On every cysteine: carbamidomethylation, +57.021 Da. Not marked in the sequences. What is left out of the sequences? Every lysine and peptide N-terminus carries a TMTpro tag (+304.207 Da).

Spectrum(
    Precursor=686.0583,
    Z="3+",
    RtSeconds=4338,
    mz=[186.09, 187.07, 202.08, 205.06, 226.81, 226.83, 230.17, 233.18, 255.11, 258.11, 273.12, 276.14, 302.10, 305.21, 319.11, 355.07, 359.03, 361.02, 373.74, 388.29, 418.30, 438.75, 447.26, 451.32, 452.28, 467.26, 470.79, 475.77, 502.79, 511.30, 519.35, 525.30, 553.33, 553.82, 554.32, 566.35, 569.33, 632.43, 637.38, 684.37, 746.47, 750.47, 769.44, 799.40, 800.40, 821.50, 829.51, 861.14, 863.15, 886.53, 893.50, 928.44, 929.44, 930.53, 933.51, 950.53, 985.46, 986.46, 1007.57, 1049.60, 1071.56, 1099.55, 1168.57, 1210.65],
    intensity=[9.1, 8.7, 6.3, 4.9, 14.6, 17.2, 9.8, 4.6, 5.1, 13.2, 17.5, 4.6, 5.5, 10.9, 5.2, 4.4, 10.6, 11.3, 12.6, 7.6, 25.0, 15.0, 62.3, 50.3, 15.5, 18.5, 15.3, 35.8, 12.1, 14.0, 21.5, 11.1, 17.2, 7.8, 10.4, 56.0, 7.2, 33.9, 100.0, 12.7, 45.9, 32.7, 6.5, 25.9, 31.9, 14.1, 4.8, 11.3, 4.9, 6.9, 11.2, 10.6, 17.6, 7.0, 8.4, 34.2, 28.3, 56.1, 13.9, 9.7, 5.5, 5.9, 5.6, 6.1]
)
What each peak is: 637.38 (y3); 566.35 (y2); 451.32 (y1); 746.47 (b4); 950.53 (b6); 632.43 (b3); 750.47 (y4); 418.30 (b1); 519.35 (b2); 821.50 (y5); 1007.57 (y7); 258.11 (int. GEA); 893.50 (b5); 305.21 (tag ion); 1049.60 (b7); 187.07 (int. GE); 933.51 (b6-NH3); 886.53 (b6-CH4SO); 319.11 (int. NM(ox)G); 205.06 (int. M(ox)G); 829.51 (b5-CH4SO)
Best candidate: ITLNM(ox)GVGEAIADK
Est. probability: 98%
Mods: oxidation on M5
Calculated mass: 2055.1531 Da
Error: -0.0 ppm
Cleavages seen: 12 of 13
Measured neutral mass: 2055.153 Da

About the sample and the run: The digest was prepared with trypsin. MS used: Orbitrap Fusion Lumos.